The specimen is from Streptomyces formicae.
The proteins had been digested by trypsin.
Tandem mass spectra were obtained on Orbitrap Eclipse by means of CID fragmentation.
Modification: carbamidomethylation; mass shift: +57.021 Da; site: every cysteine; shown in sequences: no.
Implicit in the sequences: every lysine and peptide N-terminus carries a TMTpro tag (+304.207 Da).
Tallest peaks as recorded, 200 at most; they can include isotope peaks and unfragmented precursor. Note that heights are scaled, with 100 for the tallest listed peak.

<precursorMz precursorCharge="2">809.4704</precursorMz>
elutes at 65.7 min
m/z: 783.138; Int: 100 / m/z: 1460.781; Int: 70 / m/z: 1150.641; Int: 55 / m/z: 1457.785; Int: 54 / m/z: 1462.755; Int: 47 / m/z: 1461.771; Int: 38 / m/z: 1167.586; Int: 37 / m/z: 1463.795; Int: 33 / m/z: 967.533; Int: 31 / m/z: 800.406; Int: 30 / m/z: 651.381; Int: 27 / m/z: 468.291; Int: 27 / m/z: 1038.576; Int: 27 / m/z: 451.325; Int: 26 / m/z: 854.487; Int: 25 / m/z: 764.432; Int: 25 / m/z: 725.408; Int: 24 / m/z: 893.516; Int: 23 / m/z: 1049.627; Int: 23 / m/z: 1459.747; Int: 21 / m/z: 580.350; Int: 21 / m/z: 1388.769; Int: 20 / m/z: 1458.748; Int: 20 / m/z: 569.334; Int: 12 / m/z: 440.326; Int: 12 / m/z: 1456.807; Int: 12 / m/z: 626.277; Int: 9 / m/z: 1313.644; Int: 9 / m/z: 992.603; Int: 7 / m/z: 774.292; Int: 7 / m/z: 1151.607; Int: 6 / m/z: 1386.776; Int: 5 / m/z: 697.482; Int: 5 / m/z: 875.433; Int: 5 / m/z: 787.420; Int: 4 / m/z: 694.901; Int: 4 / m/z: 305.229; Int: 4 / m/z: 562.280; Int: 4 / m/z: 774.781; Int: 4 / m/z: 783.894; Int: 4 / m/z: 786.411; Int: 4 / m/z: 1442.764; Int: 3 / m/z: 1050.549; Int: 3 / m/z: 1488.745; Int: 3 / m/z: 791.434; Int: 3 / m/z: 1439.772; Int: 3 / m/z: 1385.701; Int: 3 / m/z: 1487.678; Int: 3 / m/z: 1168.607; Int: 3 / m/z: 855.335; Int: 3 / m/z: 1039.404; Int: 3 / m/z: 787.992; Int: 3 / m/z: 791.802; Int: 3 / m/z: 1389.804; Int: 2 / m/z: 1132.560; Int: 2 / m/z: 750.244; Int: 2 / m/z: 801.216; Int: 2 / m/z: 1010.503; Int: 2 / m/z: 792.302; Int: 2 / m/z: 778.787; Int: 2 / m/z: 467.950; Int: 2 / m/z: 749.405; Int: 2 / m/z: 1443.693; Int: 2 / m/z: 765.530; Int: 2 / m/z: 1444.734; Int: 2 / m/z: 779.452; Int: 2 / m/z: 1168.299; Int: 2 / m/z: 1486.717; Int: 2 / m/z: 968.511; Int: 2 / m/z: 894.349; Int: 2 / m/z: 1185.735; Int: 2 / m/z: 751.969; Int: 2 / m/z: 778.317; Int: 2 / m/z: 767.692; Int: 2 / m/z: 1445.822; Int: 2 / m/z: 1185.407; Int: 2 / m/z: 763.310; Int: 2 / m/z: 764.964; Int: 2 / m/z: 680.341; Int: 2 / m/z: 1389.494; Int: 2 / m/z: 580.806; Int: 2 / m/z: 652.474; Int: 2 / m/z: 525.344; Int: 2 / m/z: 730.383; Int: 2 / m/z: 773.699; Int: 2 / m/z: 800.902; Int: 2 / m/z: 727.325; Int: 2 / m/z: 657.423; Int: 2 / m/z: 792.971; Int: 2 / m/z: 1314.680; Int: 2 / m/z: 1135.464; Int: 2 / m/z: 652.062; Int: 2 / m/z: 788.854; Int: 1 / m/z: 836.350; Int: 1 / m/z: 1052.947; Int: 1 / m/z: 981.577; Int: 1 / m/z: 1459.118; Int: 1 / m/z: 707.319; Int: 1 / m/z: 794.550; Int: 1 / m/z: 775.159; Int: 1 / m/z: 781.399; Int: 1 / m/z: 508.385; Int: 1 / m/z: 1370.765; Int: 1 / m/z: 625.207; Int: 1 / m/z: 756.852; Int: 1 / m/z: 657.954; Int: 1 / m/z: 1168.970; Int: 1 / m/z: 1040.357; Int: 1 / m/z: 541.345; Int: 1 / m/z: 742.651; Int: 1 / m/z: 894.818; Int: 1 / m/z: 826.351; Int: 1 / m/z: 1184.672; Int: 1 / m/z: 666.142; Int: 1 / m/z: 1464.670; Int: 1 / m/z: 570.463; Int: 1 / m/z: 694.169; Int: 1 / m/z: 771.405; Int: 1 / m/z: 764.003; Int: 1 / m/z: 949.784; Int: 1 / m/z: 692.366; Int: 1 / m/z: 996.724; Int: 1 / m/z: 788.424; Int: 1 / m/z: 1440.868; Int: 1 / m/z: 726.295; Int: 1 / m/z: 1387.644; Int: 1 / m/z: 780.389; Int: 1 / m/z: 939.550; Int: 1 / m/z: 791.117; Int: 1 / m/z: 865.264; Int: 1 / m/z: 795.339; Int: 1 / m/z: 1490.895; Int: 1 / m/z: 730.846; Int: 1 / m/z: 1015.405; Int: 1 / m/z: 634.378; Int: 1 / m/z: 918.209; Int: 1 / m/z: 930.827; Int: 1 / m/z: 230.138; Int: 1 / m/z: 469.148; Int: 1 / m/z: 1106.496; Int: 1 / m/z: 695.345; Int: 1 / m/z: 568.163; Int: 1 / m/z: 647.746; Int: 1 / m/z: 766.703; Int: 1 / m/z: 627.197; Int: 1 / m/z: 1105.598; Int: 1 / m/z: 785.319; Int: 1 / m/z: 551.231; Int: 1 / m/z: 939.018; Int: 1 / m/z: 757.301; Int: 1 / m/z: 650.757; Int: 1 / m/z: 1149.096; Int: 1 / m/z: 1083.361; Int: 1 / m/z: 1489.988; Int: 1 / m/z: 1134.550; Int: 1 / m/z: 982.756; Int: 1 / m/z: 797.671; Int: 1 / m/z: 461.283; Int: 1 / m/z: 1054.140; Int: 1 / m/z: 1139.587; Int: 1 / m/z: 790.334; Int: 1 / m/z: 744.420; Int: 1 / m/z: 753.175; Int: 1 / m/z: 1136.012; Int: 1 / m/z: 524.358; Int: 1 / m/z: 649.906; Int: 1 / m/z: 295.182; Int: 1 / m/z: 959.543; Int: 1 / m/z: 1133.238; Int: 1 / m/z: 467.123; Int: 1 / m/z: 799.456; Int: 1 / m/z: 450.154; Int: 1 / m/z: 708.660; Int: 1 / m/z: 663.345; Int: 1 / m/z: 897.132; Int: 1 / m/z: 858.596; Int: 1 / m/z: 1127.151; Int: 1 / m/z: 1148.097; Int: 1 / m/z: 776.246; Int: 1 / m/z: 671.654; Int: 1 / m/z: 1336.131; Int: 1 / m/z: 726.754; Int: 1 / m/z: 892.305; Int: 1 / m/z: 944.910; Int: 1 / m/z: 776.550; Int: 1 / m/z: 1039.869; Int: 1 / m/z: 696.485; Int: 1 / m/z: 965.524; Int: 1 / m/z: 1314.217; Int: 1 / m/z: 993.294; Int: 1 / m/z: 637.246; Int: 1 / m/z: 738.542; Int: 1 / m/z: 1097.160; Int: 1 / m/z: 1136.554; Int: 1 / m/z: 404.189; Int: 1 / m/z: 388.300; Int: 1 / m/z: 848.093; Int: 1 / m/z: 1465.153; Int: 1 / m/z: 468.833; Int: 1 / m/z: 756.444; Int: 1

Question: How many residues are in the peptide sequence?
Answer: Number of residues: 9.

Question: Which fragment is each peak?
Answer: 451.325: y1 | 468.291: b1 | 541.345: a2 | 569.334: b2 | 580.350: y2 | 634.378: y3-17 | 651.381: y3 | 725.408: b4 | 854.487: b5 | 893.516: y5 | 939.550: a6 | 967.533: b6 | 992.603: y6 | 1038.576: b7 | 1049.627: y7 | 1150.641: y8 | 1167.586: b8 | 1168.607: b8 iso1

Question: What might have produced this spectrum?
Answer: YTGVELAEK - 99%

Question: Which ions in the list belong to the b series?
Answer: b1, b2, b4, b5, b6, b7 and b8.

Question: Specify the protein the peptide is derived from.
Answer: D-3-phosphoglycerate dehydrogenase (KY5_5674, A0A291QGG2), residues 139 to 147.